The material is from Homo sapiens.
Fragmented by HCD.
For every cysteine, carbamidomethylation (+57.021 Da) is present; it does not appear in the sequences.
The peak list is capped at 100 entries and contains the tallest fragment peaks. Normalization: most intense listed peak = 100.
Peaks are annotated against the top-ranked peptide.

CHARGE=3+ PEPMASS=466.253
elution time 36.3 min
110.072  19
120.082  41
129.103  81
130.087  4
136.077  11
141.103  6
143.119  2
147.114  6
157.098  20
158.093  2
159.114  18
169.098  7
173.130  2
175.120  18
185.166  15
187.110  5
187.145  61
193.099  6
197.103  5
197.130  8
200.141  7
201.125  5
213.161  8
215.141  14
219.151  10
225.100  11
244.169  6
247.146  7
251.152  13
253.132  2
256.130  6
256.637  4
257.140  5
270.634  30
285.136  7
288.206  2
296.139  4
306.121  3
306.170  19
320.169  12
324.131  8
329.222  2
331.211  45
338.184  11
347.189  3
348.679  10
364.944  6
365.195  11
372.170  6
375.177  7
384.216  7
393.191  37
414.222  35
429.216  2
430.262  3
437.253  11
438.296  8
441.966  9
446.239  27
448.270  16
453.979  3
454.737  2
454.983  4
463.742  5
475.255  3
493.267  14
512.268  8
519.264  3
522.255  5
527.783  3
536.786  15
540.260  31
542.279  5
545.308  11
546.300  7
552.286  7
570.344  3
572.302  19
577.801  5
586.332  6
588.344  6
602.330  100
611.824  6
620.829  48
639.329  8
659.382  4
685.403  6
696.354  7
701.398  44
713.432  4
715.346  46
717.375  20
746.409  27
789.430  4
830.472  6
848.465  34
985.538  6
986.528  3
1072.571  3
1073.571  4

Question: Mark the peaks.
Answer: 175.120 (y1), 331.211 (y3), 446.239 (y4), 545.308 (y5), 602.330 (y6), 701.398 (y7), 848.465 (y8), 493.267 (y9²⁺), 536.786 (y10²⁺), 572.302 (y11²⁺), 620.829 (y12²⁺), 414.222 (y12³⁺), 157.098 (b2), 696.354 (b7), 348.679 (b7²⁺), 611.824 (b13²⁺), 158.093 (y1-NH3), 429.216 (y4-NH3), 527.783 (y10-H2O²⁺), 129.103 (a2), 141.103 (int. PA-CO), 169.098 (int. PA), 197.103 (int. SH-CO), 197.130 (int. VP), 219.151 (int. FV-CO), 225.100 (int. SH), 247.146 (int. FV), 256.130 (int. PAS), 257.140 (int. HF-CO), 285.136 (int. HF), 296.139 (int. ASH), 372.170 (int. SHF), 393.191 (int. PASH), 540.260 (int. PASHF), 639.329 (int. PASHFV), 110.072 (imm. H), 120.082 (imm. F)

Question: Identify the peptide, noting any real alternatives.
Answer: GVPASHFVGVDGVR (99%)